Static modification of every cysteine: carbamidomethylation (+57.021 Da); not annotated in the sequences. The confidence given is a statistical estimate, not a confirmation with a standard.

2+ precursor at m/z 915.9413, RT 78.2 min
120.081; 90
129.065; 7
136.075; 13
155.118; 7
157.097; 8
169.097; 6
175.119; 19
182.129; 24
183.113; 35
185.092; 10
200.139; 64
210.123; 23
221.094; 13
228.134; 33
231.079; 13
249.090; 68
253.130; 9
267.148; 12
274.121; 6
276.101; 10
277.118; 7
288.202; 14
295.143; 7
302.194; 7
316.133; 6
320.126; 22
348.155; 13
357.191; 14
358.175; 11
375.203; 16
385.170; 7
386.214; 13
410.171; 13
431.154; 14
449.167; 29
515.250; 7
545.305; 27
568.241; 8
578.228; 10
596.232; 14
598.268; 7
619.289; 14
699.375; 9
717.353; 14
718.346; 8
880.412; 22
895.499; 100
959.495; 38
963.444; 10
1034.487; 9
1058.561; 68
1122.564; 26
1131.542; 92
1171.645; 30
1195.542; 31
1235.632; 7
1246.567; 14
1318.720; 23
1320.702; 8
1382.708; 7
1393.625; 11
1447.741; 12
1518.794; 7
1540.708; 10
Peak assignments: 175.119 [y1 +R], 959.495 [y9], 1122.564 [y10 +Y], 1235.632 [y11 +I], 1382.708 [y12 +F], 249.090 [b2 +M[+15.9949]T], 320.126 [b3 +A], 449.167 [b4 +E], 596.232 [b5 +F], 386.214 [y4-CH4SO], 699.375 [y7-CH4SO], 895.499 [y9-CH4SO], 1058.561 [y10-CH4SO], 1171.645 [y11-CH4SO], 1518.794 [y14-CH4SO], 185.092 [b2-CH4SO], 231.079 [b2-H2O], 385.170 [b4-CH4SO], 431.154 [b4-H2O], 578.228 [b5-H2O], 221.094 [a2], 568.241 [a5], 276.101 [internal-AGM[+15.9949]], 348.155 [internal-AEF], 120.081 [imm(F)], 136.075 [imm(Y)]
Proposed peptides:
1) M[+15.9949]TAEFIYPVAIEAGM[+15.9949]R | 0.90
Elemental formula: C81H127N19O25S2
Theoretical neutral mass: 1829.8692 Da
Precursor mass error: -0.6 ppm
Backbone bonds with an ion: 7 of 15
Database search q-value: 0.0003
From protein: Elongation factor Tu, chloroplastic (tufA, A0T0K6)
Order not fixed by the main ion series: M1-T2, P8-M15

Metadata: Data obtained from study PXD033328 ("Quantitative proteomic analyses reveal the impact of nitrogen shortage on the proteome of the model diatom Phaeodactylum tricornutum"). organism=Phaeodactylum tricornutum. The sample: strain: Pt1 CCMP2561; material: cells; time: 7 days. Digest: trypsin. The peptide ions were fragmented by HCD; the mass spectrometer was Q Exactive HF.